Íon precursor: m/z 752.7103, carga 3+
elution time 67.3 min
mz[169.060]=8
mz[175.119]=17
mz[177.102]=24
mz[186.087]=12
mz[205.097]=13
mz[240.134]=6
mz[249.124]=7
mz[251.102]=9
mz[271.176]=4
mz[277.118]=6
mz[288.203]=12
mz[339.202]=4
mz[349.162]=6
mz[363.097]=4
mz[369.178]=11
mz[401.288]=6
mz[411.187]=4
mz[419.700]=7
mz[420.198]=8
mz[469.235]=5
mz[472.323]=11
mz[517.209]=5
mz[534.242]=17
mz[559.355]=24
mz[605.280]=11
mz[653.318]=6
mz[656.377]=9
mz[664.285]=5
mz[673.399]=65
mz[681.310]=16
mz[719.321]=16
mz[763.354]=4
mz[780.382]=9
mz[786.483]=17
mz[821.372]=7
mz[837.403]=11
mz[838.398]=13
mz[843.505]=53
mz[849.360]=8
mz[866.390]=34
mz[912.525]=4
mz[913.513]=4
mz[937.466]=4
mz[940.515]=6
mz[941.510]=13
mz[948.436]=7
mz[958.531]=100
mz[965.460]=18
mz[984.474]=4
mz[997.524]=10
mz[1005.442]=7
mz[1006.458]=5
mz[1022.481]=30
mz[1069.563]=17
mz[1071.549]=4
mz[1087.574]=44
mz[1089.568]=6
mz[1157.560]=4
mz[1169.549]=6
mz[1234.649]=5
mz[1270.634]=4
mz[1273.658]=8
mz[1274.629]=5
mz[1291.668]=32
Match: ANPNHANFVGFEN(deam)GINSAILR
Confidence: 0.99
Alternatives: nothing close
Modifications: deamidation on N13 | Chemical formula: C99H150N30O31 | Calculated monoisotopic mass: 2255.1083 Da | Mass error: +0.3 ppm | Explained intensity: 82% | Measured neutral mass: 2255.109 Da | Order not fixed by the main ion series: A1-N2, P3-H5
Annotated peaks: 958.531: y9 | 673.399: y6 | 843.505: y8 | 1087.574: y10 | 866.390: b8 | 1291.668: y12 | 1022.481: b10 | 177.102: int. GF-CO | 559.355: y5 | 965.460: b9 | 786.483: y7 | 534.242: b5 | 175.119: y1 | 1069.563: y10-H2O | 681.310: int. PNHANF | 719.321: b7 | 205.097: int. GF | 941.510: y9-NH3 | 838.398: a8 | 186.087: b2 | 288.203: y2 | 605.280: b6 | 472.323: y4 | 656.377: y6-NH3 | 420.198: int. PNHA | 169.060: b2-NH3 | 1273.658: y12-H2O | 249.124: int. FE-CO | 948.436: b9-NH3 | 277.118: int. FE | 349.162: int. PNH | 401.288: y3 | 940.515: y9-H2O | 1169.549: b11 | 1234.649: y11 | 1274.629: y12-NH3 | 937.466: a9 | 271.176: y2-NH3

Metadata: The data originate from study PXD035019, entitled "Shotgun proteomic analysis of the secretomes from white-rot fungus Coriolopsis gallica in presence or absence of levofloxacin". The biological material was derived from Coriolopsis gallica. The sample was digested using trypsin. Recorded on Q Exactive HF.